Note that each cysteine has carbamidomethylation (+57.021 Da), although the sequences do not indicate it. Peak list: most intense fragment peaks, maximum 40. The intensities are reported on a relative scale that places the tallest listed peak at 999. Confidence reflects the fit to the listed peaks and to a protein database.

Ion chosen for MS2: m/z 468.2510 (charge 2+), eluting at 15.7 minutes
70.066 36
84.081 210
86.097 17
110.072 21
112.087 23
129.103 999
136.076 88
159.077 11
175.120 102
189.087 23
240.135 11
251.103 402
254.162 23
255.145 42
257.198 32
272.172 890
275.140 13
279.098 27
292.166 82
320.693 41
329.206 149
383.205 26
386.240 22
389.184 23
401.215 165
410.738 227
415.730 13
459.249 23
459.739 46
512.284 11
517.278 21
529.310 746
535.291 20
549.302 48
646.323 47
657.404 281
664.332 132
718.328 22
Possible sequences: {"DYKKEPR": "99%"}
Precursor error: +0.2 ppm; Cleavages seen: 6 of 6; Species: Mus musculus; Order taken from the database: none
Assigned peaks:
  70.066 imm. P
  84.081 imm. K-17
  112.087 imm. R-17
  136.076 imm. Y
  175.120 y1
  251.103 a2
  254.162 y2-18
  255.145 y2-17
  257.198 internal KK
  272.172 y2
  279.098 b2
  292.166 internal YK
  320.693 y5-17^2
  329.206 y5^2
  383.205 y3-18
  386.240 internal KKE
  389.184 b3-18
  401.215 y3
  410.738 y6^2
  459.249 parent-18^2
  459.739 parent-17^2
  512.284 y4-17
  517.278 b4-18
  529.310 y4
  535.291 b4
  549.302 internal YKKE
  646.323 b5-18
  657.404 y5
  664.332 b5

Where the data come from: Taxonomy: Mus musculus. Conditions of this sample: material: whole brain lysate immunoprecipitate; treatment: anti-Gαo IP, GDP; dose: 100 µM nucleotide; extract: gel plug in-gel tryptic digest. Digestion was done with trypsin. MS/MS acquired on Q Exactive Plus.